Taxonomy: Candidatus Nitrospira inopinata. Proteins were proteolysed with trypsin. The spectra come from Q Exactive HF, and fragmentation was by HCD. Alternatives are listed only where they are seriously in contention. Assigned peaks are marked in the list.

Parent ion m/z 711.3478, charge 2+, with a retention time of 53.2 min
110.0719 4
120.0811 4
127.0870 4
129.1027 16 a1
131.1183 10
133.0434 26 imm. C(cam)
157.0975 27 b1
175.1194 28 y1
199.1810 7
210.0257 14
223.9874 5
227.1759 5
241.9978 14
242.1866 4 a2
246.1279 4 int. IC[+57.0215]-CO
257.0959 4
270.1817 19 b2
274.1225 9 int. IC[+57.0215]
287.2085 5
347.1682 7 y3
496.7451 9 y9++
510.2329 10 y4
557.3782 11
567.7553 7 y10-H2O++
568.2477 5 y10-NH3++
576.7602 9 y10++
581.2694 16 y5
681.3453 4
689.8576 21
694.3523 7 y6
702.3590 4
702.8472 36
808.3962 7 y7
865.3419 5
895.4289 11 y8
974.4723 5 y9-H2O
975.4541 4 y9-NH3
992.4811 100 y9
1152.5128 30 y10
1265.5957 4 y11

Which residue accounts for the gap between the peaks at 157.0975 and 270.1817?
Here the gap is 113.0842, a match for leucine or isoleucine (L/I) with its residue mass of 113.0841.

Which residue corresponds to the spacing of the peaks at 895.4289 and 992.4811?
Peak-to-peak difference 97.0522; matches proline (P), residue mass 97.0528.

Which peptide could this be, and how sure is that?
[+43.0058]-LIC[+57.0215]PSNLAYGDR
Estimated confidence: 85%

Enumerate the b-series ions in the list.
b1 and b2.

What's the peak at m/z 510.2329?
Ion: y4. m/z: 510.2329. Corresponds to the last 4 residues (YGDR), charge 1+.

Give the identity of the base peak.
What appears at m/z 992.4811 is y9, namely the last 9 residues (PSNLAYGDR), charge 1+.

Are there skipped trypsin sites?
Missed sites: 0.